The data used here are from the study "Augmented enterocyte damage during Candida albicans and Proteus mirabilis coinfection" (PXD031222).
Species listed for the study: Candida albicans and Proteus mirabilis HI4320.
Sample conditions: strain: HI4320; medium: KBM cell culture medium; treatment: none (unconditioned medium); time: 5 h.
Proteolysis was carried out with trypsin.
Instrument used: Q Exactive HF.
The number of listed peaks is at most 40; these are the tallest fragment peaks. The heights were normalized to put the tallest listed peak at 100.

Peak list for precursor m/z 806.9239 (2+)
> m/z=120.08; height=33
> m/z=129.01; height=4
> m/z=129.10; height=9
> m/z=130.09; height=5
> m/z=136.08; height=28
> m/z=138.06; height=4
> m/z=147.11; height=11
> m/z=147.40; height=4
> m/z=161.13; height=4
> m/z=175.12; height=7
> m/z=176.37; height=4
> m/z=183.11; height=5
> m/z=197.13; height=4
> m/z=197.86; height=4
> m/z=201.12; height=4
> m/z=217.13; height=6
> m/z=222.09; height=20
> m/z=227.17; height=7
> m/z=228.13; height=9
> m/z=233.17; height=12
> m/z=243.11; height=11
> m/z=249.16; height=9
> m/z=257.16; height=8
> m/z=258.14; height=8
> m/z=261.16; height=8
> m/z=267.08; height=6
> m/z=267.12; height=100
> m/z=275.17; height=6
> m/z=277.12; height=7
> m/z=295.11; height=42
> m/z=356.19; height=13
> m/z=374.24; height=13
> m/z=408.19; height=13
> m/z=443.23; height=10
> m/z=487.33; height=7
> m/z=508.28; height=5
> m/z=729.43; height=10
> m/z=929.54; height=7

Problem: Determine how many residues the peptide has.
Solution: It contains 13 residues.

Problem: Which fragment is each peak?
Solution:
y1	147.11
y2	275.17
y3	374.24
y4	487.33
y6	729.43
y8	929.54
b2	295.11
b3	408.19
y1-H2O	129.10
y1-NH3	130.09
y2-H2O	257.16
y2-NH3	258.14
a2	267.12
int SL-H2O	183.11
int SL	201.12
int LN	228.13
int LF-CO	233.17
int NQ	243.11
int LF	261.16
int FE	277.12
int LNQ	356.19
int SLNQ	443.23
imm. F	120.08
imm. Y	136.08

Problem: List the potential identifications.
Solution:
* MYLFESLNQIVQK [high, 99%]

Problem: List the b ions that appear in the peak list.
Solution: b2 and b3.